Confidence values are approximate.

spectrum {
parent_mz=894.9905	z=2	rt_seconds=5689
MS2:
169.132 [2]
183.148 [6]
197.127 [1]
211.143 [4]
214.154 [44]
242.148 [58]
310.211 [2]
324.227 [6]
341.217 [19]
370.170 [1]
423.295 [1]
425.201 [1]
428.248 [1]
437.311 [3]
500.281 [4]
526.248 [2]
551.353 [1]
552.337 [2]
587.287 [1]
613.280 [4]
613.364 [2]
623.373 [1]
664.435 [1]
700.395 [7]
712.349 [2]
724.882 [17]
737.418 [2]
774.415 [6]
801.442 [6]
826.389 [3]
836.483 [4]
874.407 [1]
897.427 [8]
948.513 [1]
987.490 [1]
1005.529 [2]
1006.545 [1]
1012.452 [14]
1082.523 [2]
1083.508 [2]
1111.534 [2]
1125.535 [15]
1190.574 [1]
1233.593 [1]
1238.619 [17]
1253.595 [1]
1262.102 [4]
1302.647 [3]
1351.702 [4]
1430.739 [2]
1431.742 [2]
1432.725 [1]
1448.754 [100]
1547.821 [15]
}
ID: (cam)-AIVPILLDANVSTYDK (fair)
Peaks accounted for: 1448.754: y13, 242.148: b2, 214.154: a2, 341.217: b3, 724.882: y13++, 1238.619: y11, 1125.535: y10, 1547.821: y14, 1012.452: y9, 897.427: y8, 774.415: y14++, 324.227: int PIL, 183.148: int PI-CO, 211.143: int PI, 613.280: y5, 1351.702: y12, 826.389: y7, 437.311: int PILL, 552.337: int PILLD, 1431.742: y13-H2O 13C, 712.349: y6, 1430.739: y13-H2O, 526.248: y4, 169.132: int VP-CO, 310.211: int IVP, 197.127: int VP, 425.201: y3, 551.353: b5, 664.435: b6, 623.373: int PILLDA, 423.295: int IVPI

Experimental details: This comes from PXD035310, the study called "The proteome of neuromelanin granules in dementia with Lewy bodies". In terms of species, the sample is from Homo sapiens. Protease for the digest: trypsin. Measured on Orbitrap Fusion Lumos (HCD).